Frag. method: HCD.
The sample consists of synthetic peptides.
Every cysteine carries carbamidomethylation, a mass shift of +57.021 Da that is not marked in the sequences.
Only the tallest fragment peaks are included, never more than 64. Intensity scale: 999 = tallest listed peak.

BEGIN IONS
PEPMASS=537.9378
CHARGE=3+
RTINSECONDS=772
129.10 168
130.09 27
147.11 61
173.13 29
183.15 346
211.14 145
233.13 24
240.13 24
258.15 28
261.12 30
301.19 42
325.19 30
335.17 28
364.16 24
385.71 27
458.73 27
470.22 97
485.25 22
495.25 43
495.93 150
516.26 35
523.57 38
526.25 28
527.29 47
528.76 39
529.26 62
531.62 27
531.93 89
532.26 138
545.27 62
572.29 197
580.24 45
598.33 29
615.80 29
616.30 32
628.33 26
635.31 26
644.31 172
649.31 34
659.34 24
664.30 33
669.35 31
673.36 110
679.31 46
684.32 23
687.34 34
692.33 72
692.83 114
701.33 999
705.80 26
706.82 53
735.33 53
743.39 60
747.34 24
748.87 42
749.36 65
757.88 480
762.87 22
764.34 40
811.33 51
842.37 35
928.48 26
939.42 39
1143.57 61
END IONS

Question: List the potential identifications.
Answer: PLNGSPGPKDGSQTEK
Estimated confidence: 99%
Other contenders: -

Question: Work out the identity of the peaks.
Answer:
* 129.10 = y1-H2O
* 130.09 = y1-NH3
* 147.11 = y1
* 183.15 = a2
* 211.14 = b2
* 258.15 = y2-H2O
* 325.19 = b3
* 495.25 = y9++
* 531.93 = precursor-H2O+++
* 532.26 = precursor-NH3+++
* 545.27 = b12-H2O++
* 572.29 = y11++
* 615.80 = y12++
* 616.30 = y12++ M+1
* 635.31 = y13-H2O++
* 644.31 = y13++
* 649.31 = y6
* 692.33 = y14-H2O++
* 692.83 = y14-NH3++
* 701.33 = y14++
* 748.87 = y15-H2O++
* 749.36 = y15-NH3++
* 757.88 = y15++
* 764.34 = y7
* 1143.57 = y11

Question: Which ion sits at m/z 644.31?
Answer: The peak at m/z 644.31 belongs to y13++, i.e. the last 13 residues (GSPGPKDGSQTEK), charge 2+.